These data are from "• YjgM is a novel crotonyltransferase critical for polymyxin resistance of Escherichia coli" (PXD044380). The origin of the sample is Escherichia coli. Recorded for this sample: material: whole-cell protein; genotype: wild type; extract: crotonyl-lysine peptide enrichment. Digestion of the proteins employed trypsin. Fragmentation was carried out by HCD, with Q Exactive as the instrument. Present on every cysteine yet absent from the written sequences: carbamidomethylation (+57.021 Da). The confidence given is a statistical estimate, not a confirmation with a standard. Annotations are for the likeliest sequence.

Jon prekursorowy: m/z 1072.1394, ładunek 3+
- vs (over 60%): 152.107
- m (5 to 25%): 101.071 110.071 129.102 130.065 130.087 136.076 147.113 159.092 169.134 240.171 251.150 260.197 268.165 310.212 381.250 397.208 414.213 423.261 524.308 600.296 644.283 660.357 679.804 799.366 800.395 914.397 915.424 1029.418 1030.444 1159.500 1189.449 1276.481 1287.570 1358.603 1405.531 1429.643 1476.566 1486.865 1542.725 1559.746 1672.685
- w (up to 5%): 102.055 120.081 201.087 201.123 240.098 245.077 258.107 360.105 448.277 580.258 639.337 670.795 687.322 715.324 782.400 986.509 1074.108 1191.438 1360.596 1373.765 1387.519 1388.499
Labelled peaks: y1 147.11; y2 260.20; y3 423.26; y4 524.31; y5 639.34; y6 799.37; y7 914.40; y8 1029.42; y9 1189.45; y10 1276.48; y11 1405.53; y12 1476.57; y13 1672.69; b2 251.15; b3 414.21; b4 600.30; b5 687.32; b9 1159.50; b9^2 580.26; b10 1287.57; b10^2 644.28; b11 1358.60; b11^2 679.80; b12 1429.64; b12^2 715.32; b13 1542.73; y1-H2O 129.10; y1-NH3 130.09; y11-H2O 1387.52; y11-NH3 1388.50; b6-H2O 782.40; b11-H2O^2 670.80; internal AE 201.09; internal SL 201.12; internal EQ-H2O 240.10; internal K[Crotonyl]A-CO 240.17; internal DE 245.08; internal EQ 258.11; internal K[Crotonyl]A 268.17; internal IK[Crotonyl] 310.21; internal DDE 360.11; internal AIK[Crotonyl] 381.25; internal K[Crotonyl]AE 397.21; immonium Q 101.07; immonium E 102.06; immonium H 110.07; immonium Y 136.08; immonium W 159.09
Top hit: LHYWSLDDEQAAIK[Crotonyl]AESCDDCDTYLK (confidence 99%)
Modifications: crotonylation on K14 | Molecular formula: C139H204N34O50S2 | Calculated monoisotopic mass: 3213.3907 Da | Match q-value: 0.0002 | Observed mass: 3213.396 Da | Residues the ladder does not order: L1-H2, L6-E9